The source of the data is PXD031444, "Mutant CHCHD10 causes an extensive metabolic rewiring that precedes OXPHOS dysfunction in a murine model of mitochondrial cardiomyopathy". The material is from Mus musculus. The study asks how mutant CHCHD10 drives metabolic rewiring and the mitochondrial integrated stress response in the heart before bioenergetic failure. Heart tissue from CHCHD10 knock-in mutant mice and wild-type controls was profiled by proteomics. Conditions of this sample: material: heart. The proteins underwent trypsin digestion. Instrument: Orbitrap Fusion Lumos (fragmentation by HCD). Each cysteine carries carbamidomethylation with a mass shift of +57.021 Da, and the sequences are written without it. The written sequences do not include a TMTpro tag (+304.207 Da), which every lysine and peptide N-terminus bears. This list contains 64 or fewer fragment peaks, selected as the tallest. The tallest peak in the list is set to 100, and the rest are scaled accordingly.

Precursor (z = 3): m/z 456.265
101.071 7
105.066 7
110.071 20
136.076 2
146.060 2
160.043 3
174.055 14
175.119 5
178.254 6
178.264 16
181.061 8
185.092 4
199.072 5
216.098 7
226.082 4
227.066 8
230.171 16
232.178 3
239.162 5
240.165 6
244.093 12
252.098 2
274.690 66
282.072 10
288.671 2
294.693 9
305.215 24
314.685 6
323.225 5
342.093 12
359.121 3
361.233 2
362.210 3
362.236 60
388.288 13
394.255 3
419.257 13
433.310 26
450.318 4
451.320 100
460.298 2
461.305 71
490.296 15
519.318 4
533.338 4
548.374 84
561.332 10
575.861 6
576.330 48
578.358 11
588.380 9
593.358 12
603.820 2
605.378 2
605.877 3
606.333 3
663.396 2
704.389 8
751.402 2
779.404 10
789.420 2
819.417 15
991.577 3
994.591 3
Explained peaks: y(1) = 451.320, y(2) = 548.374, y(2)++ = 274.690, y(3) = 663.396, b(1) = 362.236, b(2) = 461.305, b(3) = 576.330, b(4) = 704.389, b(5) = 819.417, a(2) = 433.310, internal DQ-CO = 216.098, internal DQ = 244.093, internal DQD = 359.121, immonium Q = 101.071, intact tag = 305.215
First choice: GVDQDPK (prob. 99%)
Mods: only the fixed ones; Elemental formula: C47[13C]14H101N11[15N]4O19; Calculated mass: 1365.7749 Da; Matched intensity: 63%; Backbone bonds with an ion: 6 of 6; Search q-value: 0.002